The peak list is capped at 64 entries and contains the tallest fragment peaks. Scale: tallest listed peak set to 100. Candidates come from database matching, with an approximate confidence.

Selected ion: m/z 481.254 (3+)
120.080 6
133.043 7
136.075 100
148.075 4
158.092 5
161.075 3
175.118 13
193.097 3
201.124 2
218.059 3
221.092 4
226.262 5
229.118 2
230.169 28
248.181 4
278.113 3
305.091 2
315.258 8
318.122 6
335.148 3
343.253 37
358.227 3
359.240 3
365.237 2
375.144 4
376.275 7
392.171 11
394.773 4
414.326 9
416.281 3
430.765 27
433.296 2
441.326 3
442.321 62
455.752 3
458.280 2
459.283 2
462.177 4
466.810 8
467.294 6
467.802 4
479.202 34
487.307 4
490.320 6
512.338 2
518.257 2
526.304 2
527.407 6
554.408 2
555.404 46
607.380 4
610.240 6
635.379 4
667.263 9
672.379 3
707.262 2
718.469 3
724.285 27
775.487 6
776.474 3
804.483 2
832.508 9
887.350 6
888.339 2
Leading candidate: [TMT6plex]-LVIYGGMSGC[Carbamidomethyl]R, almost certain
Chemical formula: C59[13C]4H105N16[15N]O17S2 | Share of listed intensity explained: 77% | Neutral mass: 1440.740 Da | Residues the ladder does not order: none
Peak assignments:
120.080 6 none
133.043 7 C(cam) immonium
136.075 100 Y immonium
148.075 4 none
158.092 5 y1-NH3+
161.075 3 none
175.118 13 y1+
193.097 3 internal YG-CO
201.124 2 none
218.059 3 internal GC[Carbamidomethyl]
221.092 4 internal YG
226.262 5 none
229.118 2 none
230.169 28 cleaved tag
248.181 4 none
278.113 3 internal YGG
305.091 2 internal SGC[Carbamidomethyl]
315.258 8 a1+
318.122 6 y2-NH3+
335.148 3 y2+
343.253 37 b1+
358.227 3 none
359.240 3 none
365.237 2 none
375.144 4 y3-NH3+
376.275 7 none
392.171 11 y3+
394.773 4 none
414.326 9 a2+
416.281 3 none
430.765 27 none
433.296 2 none
441.326 3 none
442.321 62 b2+
455.752 3 none
458.280 2 none
459.283 2 none
462.177 4 y4-NH3+
466.810 8 none
467.294 6 none
467.802 4 none
479.202 34 y4+
487.307 4 none
490.320 6 none
512.338 2 none
518.257 2 none
526.304 2 none
527.407 6 a3+
554.408 2 none
555.404 46 b3+
607.380 4 none
610.240 6 y5+
635.379 4 none
667.263 9 y6+
672.379 3 none
707.262 2 y7-NH3+
718.469 3 b4+
724.285 27 y7+
775.487 6 b5+
776.474 3 none
804.483 2 none
832.508 9 b6+
887.350 6 y8+
888.339 2 none

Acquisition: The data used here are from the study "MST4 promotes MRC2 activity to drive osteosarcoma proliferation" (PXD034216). Source organism: Homo sapiens. The protein sample was treated with trypsin for digestion. For these measurements the instrument was Orbitrap Fusion and fragmentation was done by HCD.